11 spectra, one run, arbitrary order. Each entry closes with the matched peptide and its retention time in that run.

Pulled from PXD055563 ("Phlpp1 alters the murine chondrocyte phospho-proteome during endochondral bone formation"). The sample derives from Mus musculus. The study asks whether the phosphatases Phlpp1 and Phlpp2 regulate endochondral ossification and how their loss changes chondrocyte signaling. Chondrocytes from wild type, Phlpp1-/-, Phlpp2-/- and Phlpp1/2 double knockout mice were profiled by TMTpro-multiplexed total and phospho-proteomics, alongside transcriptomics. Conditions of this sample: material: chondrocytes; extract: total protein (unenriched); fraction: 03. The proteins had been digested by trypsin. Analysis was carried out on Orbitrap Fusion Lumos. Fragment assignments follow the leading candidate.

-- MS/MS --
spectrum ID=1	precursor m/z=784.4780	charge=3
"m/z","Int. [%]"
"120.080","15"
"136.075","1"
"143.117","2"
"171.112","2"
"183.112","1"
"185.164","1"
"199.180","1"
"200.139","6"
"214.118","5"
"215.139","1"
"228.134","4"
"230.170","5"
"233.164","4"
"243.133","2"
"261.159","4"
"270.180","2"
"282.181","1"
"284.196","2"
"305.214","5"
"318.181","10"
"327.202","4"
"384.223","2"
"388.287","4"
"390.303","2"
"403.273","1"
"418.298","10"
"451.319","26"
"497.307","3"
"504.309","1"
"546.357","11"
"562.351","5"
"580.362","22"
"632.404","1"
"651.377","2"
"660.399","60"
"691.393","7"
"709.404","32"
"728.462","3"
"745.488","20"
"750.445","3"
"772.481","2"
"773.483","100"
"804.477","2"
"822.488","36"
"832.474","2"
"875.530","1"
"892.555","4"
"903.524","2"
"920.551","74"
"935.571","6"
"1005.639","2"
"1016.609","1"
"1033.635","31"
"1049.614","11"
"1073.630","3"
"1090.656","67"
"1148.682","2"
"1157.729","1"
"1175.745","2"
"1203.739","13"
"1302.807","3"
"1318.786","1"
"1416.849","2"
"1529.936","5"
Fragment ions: 451.32 y1, 580.36 y2, 709.40 y3, 822.49 y4, 935.57 y5, 1049.61 y6, 1148.68 y7, 1318.79 y9, 418.30 b1, 546.36 b2, 660.40 b3, 773.48 b4, 920.55 b5, 1033.64 b6, 1090.66 b7, 1203.74 b8, 1302.81 b9, 1416.85 b10, 1529.94 b11, 562.35 y2-H2O, 691.39 y3-H2O, 804.48 y4-H2O, 1016.61 b6-NH3, 1073.63 b7-NH3, 390.30 a1, 632.40 a3, 745.49 a4, 892.56 a5, 1005.64 a6, 1175.75 a8, 143.12 int. LG-CO, 171.11 int. LG, 200.14 int. NI-CO, 214.12 int. VN, 215.14 int. IE-CO, 228.13 int. NI, 233.16 int. IF-CO, 243.13 int. IE, 261.16 int. IF, 270.18 int. GLV, 284.20 int. LGL, 318.18 int. FLG, 327.20 int. LVN, 384.22 int. GLVN, 120.08 imm F, 305.21 intact tag
What it could be: {"(tmtpro)-LQNIFLGLVNIIEEK(tmtpro)": "99%"}
Recorded at 134.2 min

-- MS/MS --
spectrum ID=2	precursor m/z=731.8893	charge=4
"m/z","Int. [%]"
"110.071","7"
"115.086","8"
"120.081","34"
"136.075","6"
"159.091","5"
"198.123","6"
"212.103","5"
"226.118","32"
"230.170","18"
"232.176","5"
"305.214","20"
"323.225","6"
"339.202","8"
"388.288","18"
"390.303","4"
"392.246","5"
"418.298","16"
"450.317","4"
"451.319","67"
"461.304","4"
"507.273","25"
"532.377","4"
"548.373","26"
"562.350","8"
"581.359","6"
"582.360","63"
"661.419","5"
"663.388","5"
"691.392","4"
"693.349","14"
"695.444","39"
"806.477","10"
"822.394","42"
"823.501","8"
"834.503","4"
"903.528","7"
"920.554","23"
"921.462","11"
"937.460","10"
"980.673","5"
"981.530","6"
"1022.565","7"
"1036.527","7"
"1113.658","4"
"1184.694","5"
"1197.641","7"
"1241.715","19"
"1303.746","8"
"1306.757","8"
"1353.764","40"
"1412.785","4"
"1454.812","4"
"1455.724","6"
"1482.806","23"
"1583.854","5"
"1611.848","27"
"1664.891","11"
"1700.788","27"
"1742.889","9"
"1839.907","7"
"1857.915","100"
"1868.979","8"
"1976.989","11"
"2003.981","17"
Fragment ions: 451.32 y1, 582.36 y2, 695.44 y3, 823.50 y4, 920.55 y5, 392.25 b1, 507.27 b2, 693.35 b3, 822.39 b4, 921.46 b5, 1353.76 b6, 1482.81 b7, 1611.85 b8, 1742.89 b9, 1857.92 b10, 806.48 y4-NH3, 903.53 y5-NH3, 1839.91 b10-H2O, 1454.81 a7, 1583.85 a8, 198.12 int. PQ-CO, 226.12 int. PQ, 339.20 int. PQL, 532.38 int. VK(tmtpro), 562.35 int. K(tmtpro)E, 661.42 int. EVK(tmtpro), 691.39 int. K(tmtpro)EE, 120.08 imm F, 159.09 imm W, 305.21 intact tag
What it could be: {"(tmtpro)-SDWEVK(tmtpro)EEMDFPQLMK(tmtpro)": "99%"}
Recorded at 105.3 min

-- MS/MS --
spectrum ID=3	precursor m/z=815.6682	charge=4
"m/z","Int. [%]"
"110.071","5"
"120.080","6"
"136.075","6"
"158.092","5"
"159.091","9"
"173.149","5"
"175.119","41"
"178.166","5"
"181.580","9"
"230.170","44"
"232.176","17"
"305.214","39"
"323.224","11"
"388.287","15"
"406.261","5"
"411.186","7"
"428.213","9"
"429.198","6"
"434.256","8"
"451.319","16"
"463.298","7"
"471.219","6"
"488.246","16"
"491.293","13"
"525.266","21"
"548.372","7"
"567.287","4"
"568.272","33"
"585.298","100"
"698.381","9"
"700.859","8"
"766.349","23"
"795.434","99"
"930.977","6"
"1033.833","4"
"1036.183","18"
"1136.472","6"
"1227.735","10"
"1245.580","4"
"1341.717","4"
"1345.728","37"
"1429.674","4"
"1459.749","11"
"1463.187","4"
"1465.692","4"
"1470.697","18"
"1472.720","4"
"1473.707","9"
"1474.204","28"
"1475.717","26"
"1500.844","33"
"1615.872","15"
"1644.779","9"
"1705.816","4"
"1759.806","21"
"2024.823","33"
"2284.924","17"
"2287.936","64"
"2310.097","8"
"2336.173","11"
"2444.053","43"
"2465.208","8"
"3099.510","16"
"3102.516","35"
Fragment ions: 175.12 y1, 488.25 y4, 585.30 y5, 698.38 y6, 795.43 y7, 1227.74 y8, 1500.84 y10, 1615.87 y11, 491.29 b1, 766.35 b3, 700.86 b6²⁺, 1644.78 b8, 1759.81 b9, 2465.21 b12, 158.09 y1-NH3, 471.22 y4-NH3, 567.29 y5-H2O, 568.27 y5-NH3, 463.30 a1, 411.19 int. PPSE, 159.09 imm W, 305.21 intact tag
What it could be: {"(tmtpro)-WC(cam)DK(tmtpro)SDEDDWSK(tmtpro)PLPPSER": "99%"}
Recorded at 75.6 min

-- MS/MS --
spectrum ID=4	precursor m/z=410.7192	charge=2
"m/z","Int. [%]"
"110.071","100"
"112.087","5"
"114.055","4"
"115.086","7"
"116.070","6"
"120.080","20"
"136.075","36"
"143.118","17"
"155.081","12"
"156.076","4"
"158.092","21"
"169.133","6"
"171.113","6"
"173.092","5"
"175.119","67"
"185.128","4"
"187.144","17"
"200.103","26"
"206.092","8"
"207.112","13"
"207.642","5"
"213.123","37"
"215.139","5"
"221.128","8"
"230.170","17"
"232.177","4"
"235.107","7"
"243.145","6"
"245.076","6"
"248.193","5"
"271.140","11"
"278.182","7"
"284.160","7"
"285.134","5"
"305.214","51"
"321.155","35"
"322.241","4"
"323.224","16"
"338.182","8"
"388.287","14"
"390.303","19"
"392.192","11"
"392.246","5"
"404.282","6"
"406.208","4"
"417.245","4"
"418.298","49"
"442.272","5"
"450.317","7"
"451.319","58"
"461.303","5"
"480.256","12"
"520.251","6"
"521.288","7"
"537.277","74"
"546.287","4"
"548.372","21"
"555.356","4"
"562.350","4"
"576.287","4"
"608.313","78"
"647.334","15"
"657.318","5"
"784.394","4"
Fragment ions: 175.12 y1, 338.18 y2, 480.26 y4, 537.28 y5, 608.31 y6, 114.06 b1, 213.12 b2, 284.16 b3, 158.09 y1-NH3, 321.16 y2-NH3, 392.19 y3-NH3, 520.25 y5-NH3, 185.13 a2, 200.10 int. AGA, 271.14 int. AGAA, 112.09 imm R-NH3, 136.08 imm Y
What it could be: {"(ac)-AVAGAAYR": "99%"}
Recorded at 41.6 min

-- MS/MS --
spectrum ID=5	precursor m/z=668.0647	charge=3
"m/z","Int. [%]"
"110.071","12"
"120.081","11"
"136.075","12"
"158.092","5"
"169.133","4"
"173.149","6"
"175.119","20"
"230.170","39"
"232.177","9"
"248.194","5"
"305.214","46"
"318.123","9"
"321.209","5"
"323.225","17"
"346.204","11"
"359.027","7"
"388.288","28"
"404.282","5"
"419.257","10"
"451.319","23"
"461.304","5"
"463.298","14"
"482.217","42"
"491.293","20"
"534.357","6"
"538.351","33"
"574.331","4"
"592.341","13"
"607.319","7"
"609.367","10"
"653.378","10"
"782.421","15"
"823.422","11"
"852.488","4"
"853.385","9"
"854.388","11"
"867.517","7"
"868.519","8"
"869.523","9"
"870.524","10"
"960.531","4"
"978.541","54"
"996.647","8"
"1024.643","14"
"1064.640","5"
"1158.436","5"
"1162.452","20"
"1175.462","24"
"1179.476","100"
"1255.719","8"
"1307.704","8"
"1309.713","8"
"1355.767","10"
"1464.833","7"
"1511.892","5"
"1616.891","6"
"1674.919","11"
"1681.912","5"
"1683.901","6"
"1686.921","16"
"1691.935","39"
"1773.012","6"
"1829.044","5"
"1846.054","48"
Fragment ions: 451.32 y1, 538.35 y2, 653.38 y3, 782.42 y4, 978.54 y6, 1511.89 y8, 491.29 b1, 592.34 b2, 1024.64 b3, 1464.83 b7, 960.53 y6-H2O, 574.33 b2-H2O, 463.30 a1, 996.65 a3, 305.21 intact tag
What it could be: {"(tmtpro)-WTK(tmtpro)PVEDSK(tmtpro)": "99%"}
Recorded at 66.0 min

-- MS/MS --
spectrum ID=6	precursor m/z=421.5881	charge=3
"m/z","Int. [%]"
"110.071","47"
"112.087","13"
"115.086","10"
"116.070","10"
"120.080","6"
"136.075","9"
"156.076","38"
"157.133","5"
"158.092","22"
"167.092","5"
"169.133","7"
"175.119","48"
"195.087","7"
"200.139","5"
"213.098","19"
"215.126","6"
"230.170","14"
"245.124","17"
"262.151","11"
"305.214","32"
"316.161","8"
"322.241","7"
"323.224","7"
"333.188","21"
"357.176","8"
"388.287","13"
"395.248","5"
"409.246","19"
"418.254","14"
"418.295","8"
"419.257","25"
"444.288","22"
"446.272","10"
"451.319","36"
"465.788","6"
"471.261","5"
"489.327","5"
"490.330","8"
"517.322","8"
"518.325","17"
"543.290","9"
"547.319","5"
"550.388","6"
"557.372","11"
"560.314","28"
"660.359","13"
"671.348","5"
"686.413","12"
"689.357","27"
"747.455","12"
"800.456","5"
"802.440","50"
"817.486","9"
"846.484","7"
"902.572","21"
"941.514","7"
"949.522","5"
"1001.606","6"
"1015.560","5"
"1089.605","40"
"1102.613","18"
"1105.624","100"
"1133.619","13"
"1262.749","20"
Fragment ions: 175.12 y1, 262.15 y2, 333.19 y3, 446.27 y4, 560.31 y5, 689.36 y6, 802.44 y7, 817.49 b4, 409.25 b4²⁺, 465.79 b5²⁺, 1001.61 b6, 158.09 y1-NH3, 245.12 y2-NH3, 316.16 y3-NH3, 215.13 y4-NH3²⁺, 543.29 y5-NH3, 671.35 y6-H2O, 557.37 b2-NH3, 686.41 b3-NH3, 800.46 b4-NH3, 1262.75 parent, 357.18 int. LEN, 112.09 imm R-NH3, 305.21 intact tag
What it could be: {"(tmtpro)-RLENLASR": "99%"}
Recorded at 43.7 min

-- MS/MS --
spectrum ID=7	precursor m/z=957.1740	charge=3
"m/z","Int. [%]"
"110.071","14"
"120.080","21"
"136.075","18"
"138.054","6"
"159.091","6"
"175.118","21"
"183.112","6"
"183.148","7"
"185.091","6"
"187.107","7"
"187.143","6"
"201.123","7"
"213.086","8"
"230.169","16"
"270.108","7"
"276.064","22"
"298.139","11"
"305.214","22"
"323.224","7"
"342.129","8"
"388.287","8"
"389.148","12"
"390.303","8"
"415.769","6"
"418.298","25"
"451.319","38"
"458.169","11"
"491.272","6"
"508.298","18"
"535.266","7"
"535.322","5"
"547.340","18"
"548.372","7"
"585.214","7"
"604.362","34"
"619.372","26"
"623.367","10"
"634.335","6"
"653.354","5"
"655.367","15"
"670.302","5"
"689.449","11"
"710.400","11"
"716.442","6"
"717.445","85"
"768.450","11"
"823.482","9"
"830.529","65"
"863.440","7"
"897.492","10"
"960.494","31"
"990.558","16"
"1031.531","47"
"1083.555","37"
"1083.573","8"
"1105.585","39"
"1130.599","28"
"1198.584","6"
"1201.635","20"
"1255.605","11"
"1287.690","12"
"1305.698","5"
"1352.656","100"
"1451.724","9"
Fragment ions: 175.12 y1, 508.30 y4, 655.37 y5, 768.45 y6, 897.49 y7, 1083.56 y9, 1198.58 y10, 1255.61 y11, 1352.66 y12, 1451.72 y13, 418.30 b1, 547.34 b2, 604.36 b3, 717.45 b4, 830.53 b5, 990.56 b6, 1105.59 b7, 1305.70 b9, 491.27 y4-NH3, 1287.69 b9-H2O, 390.30 a1, 689.45 a4, 183.11 int. VT-H2O, 201.12 int. VT, 270.11 int. PGD, 276.06 int. C(cam)D, 389.15 int. LC(cam)D, 585.21 int. PGDGEE, 110.07 imm H, 120.08 imm F, 305.21 intact tag
What it could be: {"(tmtpro)-IEGLLC(cam)DVTLVPGDGEEIFPVHR": "99%"}
Recorded at 121.4 min

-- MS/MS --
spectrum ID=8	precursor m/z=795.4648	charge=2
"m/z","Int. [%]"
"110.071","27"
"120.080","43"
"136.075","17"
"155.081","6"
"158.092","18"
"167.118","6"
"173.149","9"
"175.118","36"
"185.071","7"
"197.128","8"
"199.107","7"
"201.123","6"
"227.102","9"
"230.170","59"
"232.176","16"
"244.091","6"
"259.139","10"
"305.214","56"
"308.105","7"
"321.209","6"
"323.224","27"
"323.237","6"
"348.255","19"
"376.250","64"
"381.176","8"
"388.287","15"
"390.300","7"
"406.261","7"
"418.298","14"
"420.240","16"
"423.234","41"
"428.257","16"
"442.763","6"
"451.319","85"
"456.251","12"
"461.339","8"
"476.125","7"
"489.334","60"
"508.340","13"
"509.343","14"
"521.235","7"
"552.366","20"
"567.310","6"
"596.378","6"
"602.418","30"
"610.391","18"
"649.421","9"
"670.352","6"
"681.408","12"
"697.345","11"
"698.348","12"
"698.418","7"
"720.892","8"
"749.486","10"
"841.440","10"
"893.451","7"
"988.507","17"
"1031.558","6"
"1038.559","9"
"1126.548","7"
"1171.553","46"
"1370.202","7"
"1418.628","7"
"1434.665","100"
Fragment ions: 451.32 y1, 552.37 y2, 681.41 y3, 841.44 y4, 988.51 y5, 376.25 b1, 489.33 b2, 602.42 b3, 749.49 b4, 1038.56 b6, 348.26 a1, 461.34 a2, 120.08 imm F, 305.21 intact tag
What it could be: {"(tmtpro)-AIIFC(cam)ETK(tmtpro)": "99%"}
Likely interfering peptide: (tmtpro)-DFMIQGGDFTR/2 at m/z 795.90, with 175.12 y1, 423.23 y3, 567.31 b2, 698.35 b3, 893.45 y8, 1171.55 y10
Recorded at 86.7 min

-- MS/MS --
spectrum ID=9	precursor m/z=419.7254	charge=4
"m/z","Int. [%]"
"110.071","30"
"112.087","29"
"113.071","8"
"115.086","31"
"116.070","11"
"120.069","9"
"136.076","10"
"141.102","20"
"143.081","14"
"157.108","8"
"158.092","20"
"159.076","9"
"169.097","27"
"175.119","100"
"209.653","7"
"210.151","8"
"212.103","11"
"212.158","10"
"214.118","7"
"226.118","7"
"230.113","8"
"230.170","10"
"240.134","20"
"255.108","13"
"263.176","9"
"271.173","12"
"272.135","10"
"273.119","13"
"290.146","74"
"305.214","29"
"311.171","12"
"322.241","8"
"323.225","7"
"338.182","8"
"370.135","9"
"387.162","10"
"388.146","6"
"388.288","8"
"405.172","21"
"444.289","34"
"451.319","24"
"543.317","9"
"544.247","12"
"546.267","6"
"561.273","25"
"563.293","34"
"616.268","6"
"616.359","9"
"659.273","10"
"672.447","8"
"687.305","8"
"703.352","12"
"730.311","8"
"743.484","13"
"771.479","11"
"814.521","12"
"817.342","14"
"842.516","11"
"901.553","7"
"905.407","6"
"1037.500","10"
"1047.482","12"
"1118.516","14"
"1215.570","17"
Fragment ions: 175.12 y1, 290.15 y2, 405.17 y3, 561.27 y4, 905.41 y8, 1047.48 y10, 1118.52 y11, 1215.57 y12, 771.48 b5, 842.52 b6, 157.11 y1-H2O, 158.09 y1-NH3, 272.14 y2-H2O, 273.12 y2-NH3, 387.16 y3-H2O, 388.15 y3-NH3, 544.25 y4-NH3, 659.27 y5-NH3, 730.31 y6-NH3, 817.34 y7-NH3, 271.17 b2-NH3²⁺, 743.48 a5, 814.52 a6, 115.09 int. AA-CO, 141.10 int. PA-CO, 143.08 int. AA, 159.08 int. AS, 169.10 int. PA, 212.10 int. AAS-H2O, 214.12 int. AAA, 230.11 int. AAS, 240.13 int. PAA, 311.17 int. PAAA, 112.09 imm R-NH3, 305.21 intact tag
What it could be: {"(tmtpro)-RPAAAASADRDDR": "99%"}
Recorded at 18.4 min

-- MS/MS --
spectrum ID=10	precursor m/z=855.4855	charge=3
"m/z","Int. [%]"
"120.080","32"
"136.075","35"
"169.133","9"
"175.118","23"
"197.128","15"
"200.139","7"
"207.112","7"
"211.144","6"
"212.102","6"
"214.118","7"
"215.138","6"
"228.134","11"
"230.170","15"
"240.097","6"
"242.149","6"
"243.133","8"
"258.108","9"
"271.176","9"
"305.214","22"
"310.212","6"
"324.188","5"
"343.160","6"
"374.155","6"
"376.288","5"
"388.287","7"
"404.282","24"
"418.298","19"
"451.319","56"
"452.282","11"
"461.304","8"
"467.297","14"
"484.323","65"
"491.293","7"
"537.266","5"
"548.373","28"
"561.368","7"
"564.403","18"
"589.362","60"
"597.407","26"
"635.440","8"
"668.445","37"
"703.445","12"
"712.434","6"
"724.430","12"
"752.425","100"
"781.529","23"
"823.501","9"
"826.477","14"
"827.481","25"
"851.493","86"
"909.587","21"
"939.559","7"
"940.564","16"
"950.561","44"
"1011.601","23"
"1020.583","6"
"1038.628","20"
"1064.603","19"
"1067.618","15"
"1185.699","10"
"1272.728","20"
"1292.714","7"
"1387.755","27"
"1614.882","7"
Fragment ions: 175.12 y1, 484.32 y4, 597.41 y5, 668.45 y6, 781.53 y7, 909.59 y8, 1038.63 y9, 1185.70 y10, 1272.73 y11, 1387.76 y12, 1614.88 y14, 404.28 b1, 461.30 b2, 589.36 b3, 752.43 b4, 851.49 b5, 950.56 b6, 1064.60 b7, 1292.71 b9, 271.18 y2-NH3, 467.30 y4-NH3, 376.29 a1, 561.37 a3, 724.43 a4, 823.50 a5, 169.13 int. PV-CO, 197.13 int. PV, 200.14 int. NL-CO, 211.14 int. LP, 214.12 int. VN, 228.13 int. NL, 240.10 int. EQ-H2O, 242.15 int. QL, 258.11 int. EQ, 310.21 int. LPV, 343.16 int. NLD, 120.08 imm F, 136.08 imm Y, 305.21 intact tag
What it could be: {"(tmtpro)-VGQYVVNLDSFEQLALPVLR": "99%"}
Recorded at 130.2 min

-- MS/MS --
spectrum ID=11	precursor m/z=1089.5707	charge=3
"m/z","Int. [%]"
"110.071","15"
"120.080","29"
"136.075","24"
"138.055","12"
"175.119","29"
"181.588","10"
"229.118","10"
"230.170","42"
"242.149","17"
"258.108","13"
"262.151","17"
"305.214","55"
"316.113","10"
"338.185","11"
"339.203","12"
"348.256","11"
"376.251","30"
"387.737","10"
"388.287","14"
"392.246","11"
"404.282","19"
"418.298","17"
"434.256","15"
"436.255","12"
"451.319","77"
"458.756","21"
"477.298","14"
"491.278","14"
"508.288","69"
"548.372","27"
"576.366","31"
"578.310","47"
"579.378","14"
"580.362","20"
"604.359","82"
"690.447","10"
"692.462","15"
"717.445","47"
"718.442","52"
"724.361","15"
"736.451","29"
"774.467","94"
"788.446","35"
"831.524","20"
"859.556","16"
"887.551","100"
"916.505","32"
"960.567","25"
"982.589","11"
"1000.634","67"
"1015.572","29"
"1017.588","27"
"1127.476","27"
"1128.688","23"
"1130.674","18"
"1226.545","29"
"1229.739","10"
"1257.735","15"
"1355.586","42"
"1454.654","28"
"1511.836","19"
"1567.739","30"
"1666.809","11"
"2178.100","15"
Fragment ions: 175.12 y1, 262.15 y2, 508.29 y4, 724.36 y6, 1127.48 y9, 1226.55 y10, 1355.59 y11, 1454.65 y12, 1567.74 y13, 1666.81 y14, 434.26 b1, 491.28 b2, 604.36 b3, 717.45 b4, 774.47 b5, 887.55 b6, 1000.63 b7, 1128.69 b8, 1257.74 b9, 1511.84 b12-H2O, 576.37 a3, 859.56 a6, 1229.74 a9, 229.12 int. VE, 242.15 int. LQ, 258.11 int. QE, 120.08 imm F, 305.21 intact tag
What it could be: {"(tmtpro)-EGLIGLLQEGNTAVLVEVNC(cam)ETDFVSR": "99%"}
Recorded at 128.9 min